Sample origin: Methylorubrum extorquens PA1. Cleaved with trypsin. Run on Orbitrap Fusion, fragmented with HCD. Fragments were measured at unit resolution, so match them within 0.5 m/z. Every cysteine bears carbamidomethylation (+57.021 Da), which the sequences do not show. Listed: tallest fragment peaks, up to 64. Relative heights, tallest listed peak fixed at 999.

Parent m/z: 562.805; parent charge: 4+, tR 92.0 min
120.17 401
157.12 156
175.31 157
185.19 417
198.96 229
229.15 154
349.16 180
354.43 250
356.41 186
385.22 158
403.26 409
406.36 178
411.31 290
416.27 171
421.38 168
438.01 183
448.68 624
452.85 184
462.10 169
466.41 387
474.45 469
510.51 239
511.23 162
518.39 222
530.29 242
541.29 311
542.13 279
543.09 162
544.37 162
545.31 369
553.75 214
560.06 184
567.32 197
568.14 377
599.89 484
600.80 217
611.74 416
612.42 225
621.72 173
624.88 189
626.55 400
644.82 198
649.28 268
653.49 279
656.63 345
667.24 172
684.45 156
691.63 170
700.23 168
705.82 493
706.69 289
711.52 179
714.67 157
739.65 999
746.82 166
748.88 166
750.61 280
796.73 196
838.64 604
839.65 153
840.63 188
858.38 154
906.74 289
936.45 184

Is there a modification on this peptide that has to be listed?
Yes. To report: oxidation on M15.

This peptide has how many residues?
Residues: 19.

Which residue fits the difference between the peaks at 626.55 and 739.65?
The two peaks differ by 113.10; this matches leucine or isoleucine (L/I), residue mass 113.08.

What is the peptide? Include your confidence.
LRDLAGLVVIDFIDM[Oxidation]EEKR (confident, 99%)

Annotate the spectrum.
120.17 [immonium F], 175.31 [y1], 385.22 [b3], 544.37 [y4-17], 599.89 [y9^2], 626.55 [b6], 656.63 [y10^2], 705.82 [y11^2], 739.65 [b7], 838.64 [b8], 839.65 [b8 13C], 840.63 [y14^2], 936.45 [y7]

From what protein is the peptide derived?
Ribonuclease E (rne, A0AAX3WBP7), residues 604 to 622.

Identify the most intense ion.
At m/z 739.65 the ion is b7, which denotes the first 7 residues (LRDLAGL), charge 1+.

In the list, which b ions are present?
b3, b6, b7 and b8.

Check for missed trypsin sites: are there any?
2; cleavage was missed after R2 and K18.